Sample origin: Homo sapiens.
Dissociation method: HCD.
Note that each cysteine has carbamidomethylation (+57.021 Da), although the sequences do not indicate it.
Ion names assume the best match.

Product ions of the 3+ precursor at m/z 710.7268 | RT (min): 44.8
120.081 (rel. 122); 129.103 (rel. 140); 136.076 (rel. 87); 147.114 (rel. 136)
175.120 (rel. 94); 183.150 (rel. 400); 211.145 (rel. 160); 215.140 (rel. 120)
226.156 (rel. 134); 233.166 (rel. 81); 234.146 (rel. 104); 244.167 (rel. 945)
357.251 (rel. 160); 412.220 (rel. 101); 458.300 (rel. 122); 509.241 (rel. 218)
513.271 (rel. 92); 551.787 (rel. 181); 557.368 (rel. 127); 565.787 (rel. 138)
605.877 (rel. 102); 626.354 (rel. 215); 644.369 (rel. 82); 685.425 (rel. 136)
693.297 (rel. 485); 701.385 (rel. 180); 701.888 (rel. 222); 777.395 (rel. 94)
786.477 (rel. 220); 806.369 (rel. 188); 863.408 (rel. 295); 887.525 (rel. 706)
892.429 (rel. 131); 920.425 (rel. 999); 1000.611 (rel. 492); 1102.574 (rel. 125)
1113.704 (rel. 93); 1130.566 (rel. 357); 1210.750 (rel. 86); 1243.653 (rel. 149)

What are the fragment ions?
129.103 [y1-18] | 136.076 [imm(Y)] | 147.114 [y1] | 183.150 [int PI-28] | 211.145 [int PI] | 215.140 [int IT] | 226.156 [y2-18] | 244.167 [y2] | 357.251 [y3] | 458.300 [y4] | 509.241 [b11^2] | 557.368 [y5] | 565.787 [b12^2] | 605.877 [y11^2] | 685.425 [y6] | 693.297 [b7] | 786.477 [y7] | 863.408 [b9] | 887.525 [y8] | 892.429 [a10] | 920.425 [b10] | 1000.611 [y9] | 1102.574 [a12] | 1113.704 [y10] | 1130.566 [b12] | 1210.750 [y11] | 1243.653 [b13]

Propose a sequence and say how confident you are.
{"GRGSYGDLGGPIITTQVTIPK": "secure"}

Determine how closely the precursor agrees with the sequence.
Error in ppm: +4.9 (calculated m/z 710.7233).

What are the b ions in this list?
b7, b9, b10, b11, b12 and b13.

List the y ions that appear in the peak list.
y1, y2, y3, y4, y5, y6, y7, y8, y9, y10 and y11.

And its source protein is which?
Heterogeneous nuclear ribonucleoprotein K (HNRNPK, P61978), residues 376 to 396.